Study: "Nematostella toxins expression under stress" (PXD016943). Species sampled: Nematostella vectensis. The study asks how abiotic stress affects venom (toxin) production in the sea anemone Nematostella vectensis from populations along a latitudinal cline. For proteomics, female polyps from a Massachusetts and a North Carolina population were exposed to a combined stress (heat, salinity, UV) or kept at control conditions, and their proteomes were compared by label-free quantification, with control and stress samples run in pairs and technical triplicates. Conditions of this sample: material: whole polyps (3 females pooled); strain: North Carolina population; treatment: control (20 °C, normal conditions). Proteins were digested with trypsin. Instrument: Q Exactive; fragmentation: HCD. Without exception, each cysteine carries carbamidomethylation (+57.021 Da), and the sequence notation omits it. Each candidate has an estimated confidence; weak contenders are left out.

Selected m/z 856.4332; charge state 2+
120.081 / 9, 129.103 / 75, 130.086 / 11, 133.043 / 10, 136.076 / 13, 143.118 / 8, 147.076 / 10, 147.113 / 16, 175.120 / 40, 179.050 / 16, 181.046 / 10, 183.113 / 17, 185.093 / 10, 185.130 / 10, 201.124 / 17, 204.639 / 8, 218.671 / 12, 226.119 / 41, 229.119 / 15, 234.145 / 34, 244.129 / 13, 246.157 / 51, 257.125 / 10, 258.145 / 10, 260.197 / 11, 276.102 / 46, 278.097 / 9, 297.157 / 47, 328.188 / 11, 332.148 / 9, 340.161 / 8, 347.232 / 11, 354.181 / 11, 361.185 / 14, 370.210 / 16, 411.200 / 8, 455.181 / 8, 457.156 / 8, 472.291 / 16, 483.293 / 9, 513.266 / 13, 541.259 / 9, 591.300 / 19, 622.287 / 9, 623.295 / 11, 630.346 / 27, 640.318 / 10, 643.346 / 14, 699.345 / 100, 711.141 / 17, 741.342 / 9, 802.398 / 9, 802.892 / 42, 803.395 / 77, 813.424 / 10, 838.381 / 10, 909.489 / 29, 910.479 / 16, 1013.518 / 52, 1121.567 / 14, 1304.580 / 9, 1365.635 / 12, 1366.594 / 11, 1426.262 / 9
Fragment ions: 147.113 is y1+, 234.145 is y2+, 347.232 is y3+, 591.300 is y5+, 1013.518 is y9+, 699.345 is b6+, 909.489 is b8+, 1121.567 is b10+, 1365.635 is b12+, 129.103 is y1-H2O+, 130.086 is y1-NH3+, 457.156 is int. PDED
What it could be:
#1 IQRGEDPLPDEDLSK (0.90)
Modifications: none
Calculated mass: 1710.8424 Da
Mass error: +5.5 ppm
Cleavages seen: 6 of 14
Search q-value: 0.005
From protein: Eukaryotic translation initiation factor 3 subunit H (v1g168210, A7SA47)
Taxon: Nematostella vectensis
Stretches of unproven order: I1-D6, P7-L8, P9-D10, E11-D12